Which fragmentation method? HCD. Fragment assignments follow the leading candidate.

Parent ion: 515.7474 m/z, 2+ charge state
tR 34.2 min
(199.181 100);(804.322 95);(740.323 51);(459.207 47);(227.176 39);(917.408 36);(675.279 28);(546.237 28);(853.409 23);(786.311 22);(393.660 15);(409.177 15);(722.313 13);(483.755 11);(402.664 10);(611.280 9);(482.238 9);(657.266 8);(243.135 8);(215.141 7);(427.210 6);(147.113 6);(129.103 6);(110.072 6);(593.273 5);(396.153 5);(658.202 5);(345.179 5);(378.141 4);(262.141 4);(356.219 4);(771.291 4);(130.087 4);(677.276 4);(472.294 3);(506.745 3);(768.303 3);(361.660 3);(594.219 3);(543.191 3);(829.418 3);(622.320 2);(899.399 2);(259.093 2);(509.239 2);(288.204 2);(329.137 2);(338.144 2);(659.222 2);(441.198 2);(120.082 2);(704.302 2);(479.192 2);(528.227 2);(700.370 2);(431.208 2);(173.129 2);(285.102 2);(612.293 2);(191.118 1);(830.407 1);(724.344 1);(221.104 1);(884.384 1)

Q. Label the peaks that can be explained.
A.
| m/z | ion |
|---|---|
| 147.113 | y1 +K |
| 262.141 | y2 +D |
| 409.177 | y3 +M(+15.99) |
| 546.237 | y4 +H |
| 675.279 | y5 +E |
| 338.144 | y5^2 |
| 804.322 | y6 +E |
| 402.664 | y6^2 |
| 917.408 | y7 +L |
| 459.207 | y7^2 |
| 227.176 | b2 +IL |
| 356.219 | b3 +E |
| 622.320 | b5 +EH |
| 884.384 | b7 +M(+15.99)D |
| 129.103 | y1-H2O |
| 130.087 | y1-NH3 |
| 345.179 | y3-CH4SO |
| 482.238 | y4-CH4SO |
| 528.227 | y4-H2O |
| 611.280 | y5-CH4SO |
| 657.266 | y5-H2O |
| 329.137 | y5-H2O^2 |
| 740.323 | y6-CH4SO |
| 786.311 | y6-H2O |
| 393.660 | y6-H2O^2 |
| 853.409 | y7-CH4SO |
| 899.399 | y7-H2O |
| 427.210 | y7-CH4SO^2 |
| 199.181 | a2 |
| 506.745 | precursor-H2O^2 |
| 215.141 | int. LE-CO |
| 243.135 | int. LE |
| 259.093 | int. EE |
| 285.102 | int. HM(+15.99) |
| 378.141 | int. EEH-H2O |
| 396.153 | int. EEH |
| 509.239 | int. LEEH |
| 543.191 | int. EEHM(+15.99) |
| 110.072 | H immonium |

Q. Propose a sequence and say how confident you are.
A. ILEEHM(+15.99)DK
Probability: 99%

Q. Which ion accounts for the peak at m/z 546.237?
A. The peak at m/z 546.237 is assigned to y4, which represents the last 4 residues (HMDK), charge 1+.

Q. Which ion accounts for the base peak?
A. The identity of the m/z 199.181 peak is a2: the first 2 residues (IL), charge 1+, minus CO.

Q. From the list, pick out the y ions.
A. y1, y2, y3, y4, y5, y6 and y7.